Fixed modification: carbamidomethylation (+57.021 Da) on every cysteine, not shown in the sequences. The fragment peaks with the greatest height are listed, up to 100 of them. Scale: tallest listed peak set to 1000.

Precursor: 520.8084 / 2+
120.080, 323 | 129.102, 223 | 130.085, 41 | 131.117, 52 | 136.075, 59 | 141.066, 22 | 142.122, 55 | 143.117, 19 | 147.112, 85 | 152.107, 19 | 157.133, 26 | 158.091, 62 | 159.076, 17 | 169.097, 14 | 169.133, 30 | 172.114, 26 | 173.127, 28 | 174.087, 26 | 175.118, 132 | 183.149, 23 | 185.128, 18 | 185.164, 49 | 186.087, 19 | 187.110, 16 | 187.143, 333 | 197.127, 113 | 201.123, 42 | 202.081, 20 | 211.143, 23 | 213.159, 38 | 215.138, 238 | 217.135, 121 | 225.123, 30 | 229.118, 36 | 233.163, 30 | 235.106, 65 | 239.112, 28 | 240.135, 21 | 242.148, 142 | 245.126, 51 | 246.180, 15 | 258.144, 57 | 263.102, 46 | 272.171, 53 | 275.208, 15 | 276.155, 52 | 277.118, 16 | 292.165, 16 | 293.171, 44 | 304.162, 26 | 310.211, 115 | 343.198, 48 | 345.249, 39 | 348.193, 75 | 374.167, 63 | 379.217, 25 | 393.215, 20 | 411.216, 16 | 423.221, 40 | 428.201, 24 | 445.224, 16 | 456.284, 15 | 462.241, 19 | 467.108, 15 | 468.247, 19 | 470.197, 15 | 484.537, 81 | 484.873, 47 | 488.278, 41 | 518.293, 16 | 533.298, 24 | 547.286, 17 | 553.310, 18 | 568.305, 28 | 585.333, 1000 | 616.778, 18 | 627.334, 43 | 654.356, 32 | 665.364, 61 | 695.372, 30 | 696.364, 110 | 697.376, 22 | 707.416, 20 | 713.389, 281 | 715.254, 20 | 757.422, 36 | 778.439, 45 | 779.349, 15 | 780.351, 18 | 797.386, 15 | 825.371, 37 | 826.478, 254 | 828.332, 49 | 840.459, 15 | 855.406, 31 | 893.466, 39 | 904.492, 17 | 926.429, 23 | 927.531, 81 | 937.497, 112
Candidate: LTIQPAIER (99%)
Molecular formula: C46H81N13O14; Theoretical neutral mass: 1039.6026 Da; Error: -0.3 ppm; Explained intensity: 51%; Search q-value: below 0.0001; Protein match: Small ribosomal subunit protein mS39 (let-630, Q9N584); Residues: 26-34; Taxon: Caenorhabditis elegans; Observed mass: 1039.602 Da
Labelled peaks: 157.133 -> int. AI-CO, 158.091 -> y1-NH3, 169.097 -> int. PA, 175.118 -> y1, 185.128 -> int. AI, 187.143 -> a2, 197.127 -> b2-H2O, 215.138 -> b2, 242.148 -> int. IQ, 293.171 -> y5²⁺, 304.162 -> y2, 310.211 -> b3-H2O, 343.198 -> int. TIQ, 348.193 -> y6-H2O²⁺, 456.284 -> b4, 488.278 -> y4, 568.305 -> y5-NH3, 585.333 -> y5, 695.372 -> y6-H2O, 696.364 -> y6-NH3, 713.389 -> y6, 826.478 -> y7, 927.531 -> y8

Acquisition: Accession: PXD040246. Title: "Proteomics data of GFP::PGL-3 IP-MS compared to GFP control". Material from Caenorhabditis elegans was analysed. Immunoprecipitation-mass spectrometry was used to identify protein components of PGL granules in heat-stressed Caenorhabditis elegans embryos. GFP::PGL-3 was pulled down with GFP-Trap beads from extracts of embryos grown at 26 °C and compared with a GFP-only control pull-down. Recorded for this sample: material: embryos; treatment: heat stress (26 °C); extract: GFP-Trap immunoprecipitation. The enzyme used for digestion was trypsin. MS/MS on Orbitrap Exploris 480, fragmentation by HCD.